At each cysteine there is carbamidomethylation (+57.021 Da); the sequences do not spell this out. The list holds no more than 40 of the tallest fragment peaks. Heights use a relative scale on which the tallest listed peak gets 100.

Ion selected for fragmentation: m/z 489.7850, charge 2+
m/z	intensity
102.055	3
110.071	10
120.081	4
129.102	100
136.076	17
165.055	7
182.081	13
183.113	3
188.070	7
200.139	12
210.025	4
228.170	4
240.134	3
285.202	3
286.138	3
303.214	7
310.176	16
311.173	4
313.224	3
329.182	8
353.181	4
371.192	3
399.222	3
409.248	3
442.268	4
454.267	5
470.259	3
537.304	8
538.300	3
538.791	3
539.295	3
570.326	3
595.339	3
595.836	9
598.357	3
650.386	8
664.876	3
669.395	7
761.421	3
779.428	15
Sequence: AKEIGAVKY (firm, 99%)
Elemental formula: C45H75N11O13
Matched intensity: 41%
Cleavages seen: 7 of 8
Protein's organism: Homo sapiens
Specificity: one end was not made by the enzyme
Fragment ions:
102.055	3	E immonium
110.071	10	?
120.081	4	?
129.102	100	?
136.076	17	Y immonium
165.055	7	?
182.081	13	y1
183.113	3	b2-NH3
188.070	7	?
200.139	12	b2
210.025	4	?
228.170	4	?
240.134	3	?
285.202	3	?
286.138	3	?
303.214	7	?
310.176	16	y2
311.173	4	b3-H2O
313.224	3	?
329.182	8	b3
353.181	4	?
371.192	3	EIGA internal
399.222	3	?
409.248	3	y3
442.268	4	b4
454.267	5	y8^2+
470.259	3	?
537.304	8	y5
538.300	3	?
538.791	3	?
539.295	3	?
570.326	3	b6
595.339	3	?
595.836	9	?
598.357	3	?
650.386	8	y6
664.876	3	?
669.395	7	b7
761.421	3	y7-H2O
779.428	15	y7

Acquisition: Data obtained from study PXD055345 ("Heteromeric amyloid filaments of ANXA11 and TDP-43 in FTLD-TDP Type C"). The sample was prepared from Homo sapiens. Conditions of this sample: material: prefrontal cortex, sarkosyl-insoluble filament extract; clinical group: FTLD-TDP type C; extract: sarkosyl-insoluble, chymotrypsin digest; fraction: 2. Proteins were subjected to digestion with chymotrypsin. Precursors were fragmented using HCD; instrument: Q Exactive Plus.